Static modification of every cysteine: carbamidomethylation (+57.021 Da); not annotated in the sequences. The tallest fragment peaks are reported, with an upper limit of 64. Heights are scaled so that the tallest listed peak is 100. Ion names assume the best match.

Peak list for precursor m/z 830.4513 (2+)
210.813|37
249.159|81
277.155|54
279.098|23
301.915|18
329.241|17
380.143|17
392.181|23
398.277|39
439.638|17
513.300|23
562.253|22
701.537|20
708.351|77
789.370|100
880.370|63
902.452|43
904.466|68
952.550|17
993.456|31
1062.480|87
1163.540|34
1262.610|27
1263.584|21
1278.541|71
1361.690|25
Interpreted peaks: 708.351 is y6+, 904.466 is y8+, 398.277 is b4+, 1262.610 is y11+, 1361.690 is y12+, 513.300 is b5+, 952.550 is b9+
Interpretation: AVKVDKDPVPTSFEK
Probability correct: 90%
Chemical formula: C75H122N18O24
Backbone bonds with an ion: 5 of 14
From protein: Photosystem I P700 chlorophyll a apoprotein A1 (psaA, P17154)
Precursor neutral mass: 1658.888 Da
Residues whose order the peaks leave open: A1-K3, K6-D7, P8-V9, P10-K15

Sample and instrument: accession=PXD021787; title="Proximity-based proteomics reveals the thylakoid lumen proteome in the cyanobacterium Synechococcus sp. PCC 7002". Organisms in this study: Synechococcus sp. and Picosynechococcus sp. PCC 7002. In vivo biotin-phenol/H2O2 labelling, bead-beating lysis in RIPA buffer, streptavidin bead enrichment, on-bead trypsin digestion, STAGE-tip desalting; nanoLC on BEH C18 with a 160 min gradient, Q Exactive HF-X top-12 DDA; MaxQuant LFQ. Sample conditions: strain: PCC 7002; material: cells; medium: A+ medium, 37 °C, continuous light; treatment: biotin-phenol 2.5 mM 30 min then H2O2 10 mM 1 min (APEX2 labelling); extract: streptavidin enrichment of biotinylated proteins, on-bead trypsin digest. The sample was digested using trypsin. Mass spectrometer used: Q Exactive HF-X. Charge deconvolution was applied to those fragments whose charge was readable.